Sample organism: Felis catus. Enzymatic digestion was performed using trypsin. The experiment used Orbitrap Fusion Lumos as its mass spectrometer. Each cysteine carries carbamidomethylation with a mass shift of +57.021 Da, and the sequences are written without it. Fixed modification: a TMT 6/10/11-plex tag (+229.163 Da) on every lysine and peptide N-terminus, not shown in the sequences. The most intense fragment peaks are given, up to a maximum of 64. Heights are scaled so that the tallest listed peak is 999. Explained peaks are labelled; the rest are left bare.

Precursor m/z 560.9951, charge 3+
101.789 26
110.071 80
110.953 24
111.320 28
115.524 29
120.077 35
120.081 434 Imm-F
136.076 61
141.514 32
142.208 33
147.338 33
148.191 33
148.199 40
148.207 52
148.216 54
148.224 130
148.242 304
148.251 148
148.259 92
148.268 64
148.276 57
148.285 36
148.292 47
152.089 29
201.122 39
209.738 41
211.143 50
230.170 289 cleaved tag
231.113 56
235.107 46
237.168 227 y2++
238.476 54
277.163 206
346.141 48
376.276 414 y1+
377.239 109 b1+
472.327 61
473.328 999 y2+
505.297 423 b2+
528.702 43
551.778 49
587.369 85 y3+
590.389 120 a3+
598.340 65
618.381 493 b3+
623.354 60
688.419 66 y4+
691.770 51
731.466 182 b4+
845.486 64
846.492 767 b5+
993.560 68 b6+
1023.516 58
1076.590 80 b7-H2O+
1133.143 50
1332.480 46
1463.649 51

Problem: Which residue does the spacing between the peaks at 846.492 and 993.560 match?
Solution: Peak-to-peak difference 147.068; matches phenylalanine (F), residue mass 147.068.

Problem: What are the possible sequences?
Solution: FQILDFTNPK (very high)